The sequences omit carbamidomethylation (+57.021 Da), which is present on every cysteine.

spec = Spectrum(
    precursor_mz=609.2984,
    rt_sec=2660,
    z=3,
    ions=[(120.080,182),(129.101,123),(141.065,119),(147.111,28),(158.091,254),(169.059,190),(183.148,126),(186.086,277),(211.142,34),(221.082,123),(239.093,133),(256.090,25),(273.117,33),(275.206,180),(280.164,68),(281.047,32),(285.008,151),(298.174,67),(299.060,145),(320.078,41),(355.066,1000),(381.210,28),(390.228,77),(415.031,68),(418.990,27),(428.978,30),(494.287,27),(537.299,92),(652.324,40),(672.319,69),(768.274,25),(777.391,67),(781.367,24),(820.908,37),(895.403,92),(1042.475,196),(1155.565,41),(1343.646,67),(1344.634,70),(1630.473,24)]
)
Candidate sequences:
1) NASPISTLFNEDFN[Deamidated]KK (very strong)
Modified residues: deamidation on N14
Molecular formula: C81H124N20O28
Monoisotopic mass: 1824.8894 Da
Precursor mass error: -8.8 ppm
Backbone bonds with an ion: 12 of 15
Order not fixed by the main ion series: N1-A2, P4-I5, S6-T7
Annotated peaks: 120.080 F immonium, 129.101 y1-H2O, 147.111 y1, 158.091 a2, 169.059 b2-NH3, 183.148 internal PI-CO, 186.086 b2, 211.142 internal PI, 256.090 b3-NH3, 273.117 b3, 275.206 y2, 280.164 internal SPI-H2O, 298.174 internal SPI, 390.228 y3, 537.299 y4, 652.324 y5, 672.319 y11 2+, 777.391 y13 2+, 781.367 y6, 820.908 y14 2+, 895.403 y7, 1042.475 y8, 1155.565 y9, 1343.646 y11

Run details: The sample was sourced from Homo sapiens. The digesting enzyme was trypsin. The experiment used HCD for fragmentation.